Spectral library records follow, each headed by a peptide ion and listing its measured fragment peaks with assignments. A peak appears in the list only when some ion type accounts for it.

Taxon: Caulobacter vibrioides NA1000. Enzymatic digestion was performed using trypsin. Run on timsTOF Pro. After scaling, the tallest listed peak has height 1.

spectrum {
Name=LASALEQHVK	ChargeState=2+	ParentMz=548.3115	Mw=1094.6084
mz	Abundance	label
911.493	1.00	y8
640.342	0.83	y5
824.462	0.69	y7
753.423	0.63	y6
491.766	0.25	y9^2+
539.808	0.20	parent-NH3^2+
511.304	0.18	y4
982.524	0.18	y9
272.157	0.16	b3
622.332	0.13	y5-H2O
494.274	0.13	y4-NH3
383.238	0.12	y3
230.113	0.09	int. ASA
254.150	0.08	b3-H2O
508.249	0.08	int. LEQH
447.242	0.08	y8-H2O^2+
343.192	0.07	b4
539.300	0.07	parent-H2O^2+
735.425	0.07	y6-H2O
807.433	0.07	y7-NH3
893.490	0.06	y8-H2O
}
Certainty: firm, 99%